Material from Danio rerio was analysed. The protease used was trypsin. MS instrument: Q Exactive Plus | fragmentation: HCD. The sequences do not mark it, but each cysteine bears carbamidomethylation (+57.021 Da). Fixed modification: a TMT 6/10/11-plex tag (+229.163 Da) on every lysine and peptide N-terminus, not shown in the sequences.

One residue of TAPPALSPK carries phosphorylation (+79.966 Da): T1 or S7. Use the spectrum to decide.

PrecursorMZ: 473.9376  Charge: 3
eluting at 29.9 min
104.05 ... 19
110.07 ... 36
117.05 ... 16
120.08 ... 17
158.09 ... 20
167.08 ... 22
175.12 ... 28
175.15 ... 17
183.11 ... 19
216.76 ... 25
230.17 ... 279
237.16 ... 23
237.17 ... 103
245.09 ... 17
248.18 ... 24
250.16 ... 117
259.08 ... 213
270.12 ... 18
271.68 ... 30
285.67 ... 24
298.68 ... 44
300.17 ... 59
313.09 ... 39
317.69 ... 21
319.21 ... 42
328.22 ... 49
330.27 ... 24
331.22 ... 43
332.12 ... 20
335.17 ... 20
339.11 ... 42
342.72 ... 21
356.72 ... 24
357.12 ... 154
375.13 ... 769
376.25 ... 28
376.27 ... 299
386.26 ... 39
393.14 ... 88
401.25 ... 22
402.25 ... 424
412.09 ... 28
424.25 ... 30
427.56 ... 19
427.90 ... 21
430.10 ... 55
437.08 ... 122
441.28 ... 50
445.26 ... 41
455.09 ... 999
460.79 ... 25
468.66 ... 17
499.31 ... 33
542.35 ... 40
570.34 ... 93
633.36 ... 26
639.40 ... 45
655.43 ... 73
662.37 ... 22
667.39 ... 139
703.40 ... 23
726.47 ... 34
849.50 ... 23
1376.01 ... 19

ion(s): b1+ at 331.22, b2+ at 402.25 and b5+ at 667.39 | fits: S7 | does not fit: T1. S7 is the modified position, so the peptide reads TAPPALS[Phospho]PK.

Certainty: 99%
Identified fragments:
230.17  tag ion
237.17  y2++
271.68  y3-H3PO4++
328.22  y4-H3PO4++
331.22  b1+
376.27  y1+
402.25  b2+
441.28  prec-H3PO4+++
460.79  y7-H3PO4++
499.31  b3+
542.35  y3-H3PO4+
639.40  a5+
655.43  y4-H3PO4+
667.39  b5+
726.47  y5-H3PO4+
849.50  b7-H3PO4+